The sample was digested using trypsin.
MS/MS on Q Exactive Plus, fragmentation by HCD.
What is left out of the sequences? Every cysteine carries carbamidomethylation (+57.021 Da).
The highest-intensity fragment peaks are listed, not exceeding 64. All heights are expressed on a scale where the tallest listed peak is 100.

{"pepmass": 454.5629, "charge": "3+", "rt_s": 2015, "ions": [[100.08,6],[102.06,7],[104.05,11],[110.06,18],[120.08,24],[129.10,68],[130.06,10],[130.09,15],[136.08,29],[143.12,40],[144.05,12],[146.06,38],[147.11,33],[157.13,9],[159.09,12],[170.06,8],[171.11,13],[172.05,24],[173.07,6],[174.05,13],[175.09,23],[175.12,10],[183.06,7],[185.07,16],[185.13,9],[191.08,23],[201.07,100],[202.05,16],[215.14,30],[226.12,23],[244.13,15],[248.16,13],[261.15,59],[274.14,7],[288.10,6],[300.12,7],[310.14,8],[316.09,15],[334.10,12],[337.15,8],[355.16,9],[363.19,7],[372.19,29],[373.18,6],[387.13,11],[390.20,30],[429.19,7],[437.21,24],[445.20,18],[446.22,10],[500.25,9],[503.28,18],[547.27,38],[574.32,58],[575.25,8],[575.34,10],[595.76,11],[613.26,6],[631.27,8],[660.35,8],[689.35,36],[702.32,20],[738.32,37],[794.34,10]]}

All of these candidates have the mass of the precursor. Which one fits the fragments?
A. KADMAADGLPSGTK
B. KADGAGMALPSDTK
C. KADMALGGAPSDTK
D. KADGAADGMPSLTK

Chosen: B (KADGAGMALPSDTK). Number of matched b and y ions: 3 for A, 9 for B, 6 for C and 3 for D.

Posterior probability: 98%
Matched peaks: 104.05: immonium M | 129.10: y1-H2O | 130.09: y1-NH3 | 147.11: y1 | 248.16: y2 | 274.14: y5++ | 355.16: b4-NH3 | 363.19: y3 | 372.19: b4 | 500.25: b6 | 547.27: y5 | 660.35: y6 | 702.32: b8